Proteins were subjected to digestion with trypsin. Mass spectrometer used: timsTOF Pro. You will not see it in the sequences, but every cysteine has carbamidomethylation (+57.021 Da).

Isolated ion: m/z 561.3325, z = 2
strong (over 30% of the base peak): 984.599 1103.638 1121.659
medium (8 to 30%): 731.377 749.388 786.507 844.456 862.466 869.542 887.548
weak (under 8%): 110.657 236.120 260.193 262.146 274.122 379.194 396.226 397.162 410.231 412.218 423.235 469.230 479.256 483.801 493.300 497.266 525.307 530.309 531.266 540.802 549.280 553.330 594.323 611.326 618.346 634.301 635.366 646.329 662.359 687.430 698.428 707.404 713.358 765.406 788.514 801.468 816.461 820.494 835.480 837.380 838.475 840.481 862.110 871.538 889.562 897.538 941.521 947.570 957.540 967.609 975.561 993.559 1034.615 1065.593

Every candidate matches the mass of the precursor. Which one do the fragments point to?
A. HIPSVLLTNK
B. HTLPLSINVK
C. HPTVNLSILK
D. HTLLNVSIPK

The peptide is HPTVNLSILK (C). Looking at matched b and y ions, we get 4 for A, 2 for B, 10 for C and 2 for D.

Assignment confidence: confident
What each peak is:
260.193: y2
687.430: y6
786.507: y7
887.548: y8
984.599: y9
549.280: b5
662.359: b6
749.388: b7
862.466: b8
975.561: b9
869.542: y8-H2O
483.801: y9-H2O++
531.266: b5-H2O
731.377: b7-H2O
844.456: b8-H2O
423.235: b8-NH3++
957.540: b9-H2O
1121.659: precursor
412.218: int PTVN